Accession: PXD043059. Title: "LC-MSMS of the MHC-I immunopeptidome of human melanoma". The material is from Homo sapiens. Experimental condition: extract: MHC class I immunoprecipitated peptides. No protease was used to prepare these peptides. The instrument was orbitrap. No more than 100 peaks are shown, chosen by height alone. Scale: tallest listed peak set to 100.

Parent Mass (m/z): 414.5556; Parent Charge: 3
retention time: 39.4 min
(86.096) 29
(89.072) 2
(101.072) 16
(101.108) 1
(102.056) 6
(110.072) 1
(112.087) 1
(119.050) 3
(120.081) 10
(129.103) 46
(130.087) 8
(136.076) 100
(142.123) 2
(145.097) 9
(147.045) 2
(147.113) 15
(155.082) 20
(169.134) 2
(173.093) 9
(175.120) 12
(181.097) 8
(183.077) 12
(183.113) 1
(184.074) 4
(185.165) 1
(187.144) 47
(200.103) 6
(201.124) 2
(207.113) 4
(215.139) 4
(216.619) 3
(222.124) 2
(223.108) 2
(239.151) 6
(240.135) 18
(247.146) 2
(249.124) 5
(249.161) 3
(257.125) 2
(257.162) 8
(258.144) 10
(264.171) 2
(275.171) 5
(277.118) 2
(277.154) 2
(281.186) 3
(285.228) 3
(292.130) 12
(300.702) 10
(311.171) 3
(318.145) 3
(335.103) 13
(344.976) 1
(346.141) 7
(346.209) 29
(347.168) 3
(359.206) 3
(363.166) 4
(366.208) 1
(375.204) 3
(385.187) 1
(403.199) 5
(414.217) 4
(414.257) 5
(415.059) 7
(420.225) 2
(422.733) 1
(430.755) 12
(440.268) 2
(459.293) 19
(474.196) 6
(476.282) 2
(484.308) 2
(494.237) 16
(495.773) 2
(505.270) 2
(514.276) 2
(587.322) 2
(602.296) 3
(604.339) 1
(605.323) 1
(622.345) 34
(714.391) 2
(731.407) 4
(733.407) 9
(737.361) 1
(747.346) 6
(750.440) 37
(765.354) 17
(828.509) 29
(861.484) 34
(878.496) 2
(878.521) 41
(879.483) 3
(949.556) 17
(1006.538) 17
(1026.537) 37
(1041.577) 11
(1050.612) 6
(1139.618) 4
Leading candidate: EAYQKYLAQK (confidence 99%)
Mods: none | Elemental formula: C57H88N14O17 | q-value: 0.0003 | Neutral mass: 1240.645 Da
Peak assignments: 86.096 = imm. L/I, 101.072 = imm. Q, 101.108 = imm. K, 102.056 = a1, 129.103 = y1-H2O, 130.087 = y1-NH3, 136.076 = imm. Y, 147.113 = y1, 173.093 = a2, 183.077 = b2-H2O, 200.103 = AQ internal, 249.161 = YL-CO internal, 257.162 = y2-H2O, 258.144 = y2-NH3, 275.171 = y2, 277.154 = YL internal, 292.130 = YQ internal, 346.141 = b3-H2O, 346.209 = y3, 363.166 = AYQ internal, 420.225 = YQK internal, 459.293 = y4, 474.196 = b4-H2O, 602.296 = b5-H2O, 605.323 = y5-NH3, 622.345 = y5, 750.440 = y6, 765.354 = b6-H2O, 861.484 = y7-NH3, 878.521 = y7, 1041.577 = y8